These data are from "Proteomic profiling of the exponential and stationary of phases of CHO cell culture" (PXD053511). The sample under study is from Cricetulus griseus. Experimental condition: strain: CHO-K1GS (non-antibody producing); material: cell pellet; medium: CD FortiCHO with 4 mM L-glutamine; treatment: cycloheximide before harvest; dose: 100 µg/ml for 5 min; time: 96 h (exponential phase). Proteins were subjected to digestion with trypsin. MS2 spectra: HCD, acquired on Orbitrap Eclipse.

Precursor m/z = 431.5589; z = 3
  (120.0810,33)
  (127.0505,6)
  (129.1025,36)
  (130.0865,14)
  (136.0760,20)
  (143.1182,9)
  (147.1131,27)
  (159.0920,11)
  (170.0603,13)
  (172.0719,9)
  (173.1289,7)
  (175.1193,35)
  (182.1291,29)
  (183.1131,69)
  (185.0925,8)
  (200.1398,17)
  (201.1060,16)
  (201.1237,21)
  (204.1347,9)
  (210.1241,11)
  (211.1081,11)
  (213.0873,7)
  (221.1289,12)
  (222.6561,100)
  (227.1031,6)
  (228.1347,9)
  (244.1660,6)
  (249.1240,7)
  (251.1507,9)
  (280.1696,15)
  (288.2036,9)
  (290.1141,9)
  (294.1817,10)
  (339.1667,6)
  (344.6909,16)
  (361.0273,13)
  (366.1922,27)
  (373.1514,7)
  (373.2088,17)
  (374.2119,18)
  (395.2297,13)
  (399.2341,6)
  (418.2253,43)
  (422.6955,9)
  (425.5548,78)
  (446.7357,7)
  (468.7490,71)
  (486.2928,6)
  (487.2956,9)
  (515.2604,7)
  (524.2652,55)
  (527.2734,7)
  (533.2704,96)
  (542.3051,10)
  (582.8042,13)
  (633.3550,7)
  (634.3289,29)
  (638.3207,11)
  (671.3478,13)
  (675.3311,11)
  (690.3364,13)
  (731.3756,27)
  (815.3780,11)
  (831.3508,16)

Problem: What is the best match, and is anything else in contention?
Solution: QVETFEDLRR - secure, 99%

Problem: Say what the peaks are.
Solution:
- y_3++, 222.6561
- y_8++, 533.2704
- precursor-H2O+++, 425.5548
- y_7++, 468.7490
- y_8-H2O++, 524.2652
- y_6++, 418.2253
- y_1, 175.1193
- imm F, 120.0810
- a_2, 200.1398
- b_7-H2O, 831.3508
- y_5++, 344.6909
- y_4++, 280.1696
- y_9++, 582.8042
- y_5-NH3, 671.3478
- TF-CO internal, 221.1289
- b_2-H2O, 210.1241
- b_2-NH3, 211.1081
- y_4-NH3, 542.3051
- b_2, 228.1347
- TF internal, 249.1240
- b_3-H2O, 339.1667

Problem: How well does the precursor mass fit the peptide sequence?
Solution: The theoretical value, m/z 431.5580, yields a relative error of +2.2 ppm.

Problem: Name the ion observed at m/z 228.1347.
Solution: The peak at m/z 228.1347 is the ion b_2, which here means the first 2 residues (QV), charge 1+.

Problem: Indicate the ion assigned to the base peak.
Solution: The peak at m/z 222.6561 belongs to y_3++, i.e. the last 3 residues (LRR), charge 2+.

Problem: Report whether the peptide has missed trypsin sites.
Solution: Cleavage did not occur after R9; the total is 1.